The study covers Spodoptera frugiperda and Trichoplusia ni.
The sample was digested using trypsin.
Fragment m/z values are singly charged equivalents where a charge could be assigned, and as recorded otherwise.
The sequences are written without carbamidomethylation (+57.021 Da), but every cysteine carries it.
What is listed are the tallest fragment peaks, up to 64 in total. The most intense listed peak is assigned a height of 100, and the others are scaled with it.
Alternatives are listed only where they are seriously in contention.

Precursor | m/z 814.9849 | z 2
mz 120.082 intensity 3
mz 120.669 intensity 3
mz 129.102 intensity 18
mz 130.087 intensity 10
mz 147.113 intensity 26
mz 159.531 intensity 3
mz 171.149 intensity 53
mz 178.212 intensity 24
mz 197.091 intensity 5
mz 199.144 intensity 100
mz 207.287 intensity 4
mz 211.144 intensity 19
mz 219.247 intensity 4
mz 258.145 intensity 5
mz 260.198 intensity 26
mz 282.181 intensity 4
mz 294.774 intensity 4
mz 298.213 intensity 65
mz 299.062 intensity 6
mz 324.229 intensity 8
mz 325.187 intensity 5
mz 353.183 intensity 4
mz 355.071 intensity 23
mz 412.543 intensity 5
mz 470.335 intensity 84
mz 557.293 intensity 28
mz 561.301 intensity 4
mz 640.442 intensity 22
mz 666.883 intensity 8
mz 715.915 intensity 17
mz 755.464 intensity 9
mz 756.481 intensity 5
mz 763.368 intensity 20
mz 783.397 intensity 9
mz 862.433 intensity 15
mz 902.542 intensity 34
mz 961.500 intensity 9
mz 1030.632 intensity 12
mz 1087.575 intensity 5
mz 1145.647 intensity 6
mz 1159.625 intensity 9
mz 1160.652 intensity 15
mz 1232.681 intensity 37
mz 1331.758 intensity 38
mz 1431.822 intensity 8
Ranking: {"VVVVSDKFDGLPLIK": "99%"}
Modifications: none; Calculated monoisotopic mass: 1627.9549 Da; Mass error: +0.2 ppm; Share of listed intensity explained: 73%; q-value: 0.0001; Source protein: BolA-like protein DDB_G0274169 (LOC113500454, A0A7E5W9B6); Location: 61-75; Neutral mass: 1627.955 Da; Order taken from the database: G10-L11, P12-L13
Labelled peaks:
120.082 immonium F
129.102 y1-H2O
130.087 y1-NH3
147.113 y1
171.149 a2
199.144 b2
211.144 LP internal
260.198 y2
298.213 b3
324.229 LPL internal
470.335 y4
640.442 y6
715.915 y13(2+)
755.464 y7
902.542 y8
1030.632 y9
1145.647 y10
1159.625 b11
1232.681 y11
1331.758 y12